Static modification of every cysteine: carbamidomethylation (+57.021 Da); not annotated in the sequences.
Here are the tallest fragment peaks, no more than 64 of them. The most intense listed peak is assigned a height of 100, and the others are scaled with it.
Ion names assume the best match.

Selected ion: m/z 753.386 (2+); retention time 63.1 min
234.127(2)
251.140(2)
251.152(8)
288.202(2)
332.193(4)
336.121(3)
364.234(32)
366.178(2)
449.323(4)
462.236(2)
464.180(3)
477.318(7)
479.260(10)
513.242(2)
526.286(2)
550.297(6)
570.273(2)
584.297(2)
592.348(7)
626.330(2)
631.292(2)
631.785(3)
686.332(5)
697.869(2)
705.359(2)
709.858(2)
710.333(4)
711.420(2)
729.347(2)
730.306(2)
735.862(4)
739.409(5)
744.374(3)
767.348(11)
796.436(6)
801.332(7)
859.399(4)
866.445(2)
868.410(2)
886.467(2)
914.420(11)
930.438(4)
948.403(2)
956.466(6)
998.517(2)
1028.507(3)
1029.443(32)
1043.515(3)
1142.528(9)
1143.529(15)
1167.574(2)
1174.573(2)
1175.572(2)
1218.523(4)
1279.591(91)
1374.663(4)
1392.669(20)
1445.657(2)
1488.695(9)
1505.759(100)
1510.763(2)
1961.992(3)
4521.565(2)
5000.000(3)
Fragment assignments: {"251.152": "int(LH)", "332.193": "y3", "364.234": "b3", "366.178": "int(HID)", "449.323": "a4", "462.236": "y4-NH3", "477.318": "b4", "479.260": "y4", "513.242": "int(HIDF)", "550.297": "y5", "592.348": "b5", "631.292": "y11-H2O++", "631.785": "y11-NH3++", "710.333": "y6", "711.420": "a6", "739.409": "b6", "744.374": "parent-H2O++", "767.348": "y7", "796.436": "b7", "914.420": "y8", "956.466": "b8", "1029.443": "y9", "1142.528": "y10", "1174.573": "b10", "1175.572": "b10 13C", "1279.591": "y11", "1374.663": "y12-H2O", "1392.669": "y12", "1505.759": "parent"}
Suggested sequence: ILHIDFGCAFGQK, almost certain, 99%
Mods: only the fixed ones | Chemical formula: C69H104N18O18S | Intensity explained: 79% | Cleavages seen: 10 of 12 | Precursor neutral mass: 1504.757 Da

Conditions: Sample origin: Adineta vaga. Recorded for this sample: material: whole animal soluble protein extract. Peptides were generated by digestion with trypsin. Instrument | timsTOF Pro.